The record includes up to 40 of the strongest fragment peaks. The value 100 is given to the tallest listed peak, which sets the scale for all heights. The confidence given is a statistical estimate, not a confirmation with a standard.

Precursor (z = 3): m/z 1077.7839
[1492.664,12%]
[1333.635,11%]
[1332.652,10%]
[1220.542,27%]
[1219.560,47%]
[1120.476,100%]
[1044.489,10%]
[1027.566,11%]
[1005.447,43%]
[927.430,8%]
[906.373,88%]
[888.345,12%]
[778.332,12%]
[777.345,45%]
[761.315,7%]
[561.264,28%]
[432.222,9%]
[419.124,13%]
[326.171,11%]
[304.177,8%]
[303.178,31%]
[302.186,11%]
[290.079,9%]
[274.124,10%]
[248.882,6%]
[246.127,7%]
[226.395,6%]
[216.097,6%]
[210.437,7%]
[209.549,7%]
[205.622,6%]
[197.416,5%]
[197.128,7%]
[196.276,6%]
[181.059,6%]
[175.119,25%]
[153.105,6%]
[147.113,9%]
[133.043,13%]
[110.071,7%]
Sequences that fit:
#1 ITEC[+57.0215]EESGLENDM[+15.9949]SQC[+57.0215]LVDVETDEEQR: strong
Error: +3.9 ppm
Backbone bonds with an ion: 10 of 26
Source protein: Uncharacterized protein (PTTT1_LOCUS19524, A0A8J9TKH5)
Taxon: Phaeodactylum tricornutum
Measured neutral mass: 3230.330 Da
Marked peaks: C(cam) immonium 133.043, y1 175.119, b2-H2O 197.128, int. SQ 216.097, int. C[+57.0215]L-CO 246.127, int. C[+57.0215]L 274.124, int. EC[+57.0215] 290.079, y2 303.178, b3-H2O 326.171, int. EC[+57.0215]E 419.124, y3 432.222, y4 561.264, y6 777.345, b8-H2O 888.345, y7 906.373, y8 1005.447, y9 1120.476, y10 1219.560, y12 1492.664

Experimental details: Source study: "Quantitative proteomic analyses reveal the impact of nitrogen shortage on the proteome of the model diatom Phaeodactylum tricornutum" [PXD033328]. The sample under study is from Phaeodactylum tricornutum. Experimental condition: strain: Pt1 CCMP2561; material: cells; time: 7 days. The peptides result from digestion with trypsin. Instrument = Q Exactive HF; fragmentation = HCD.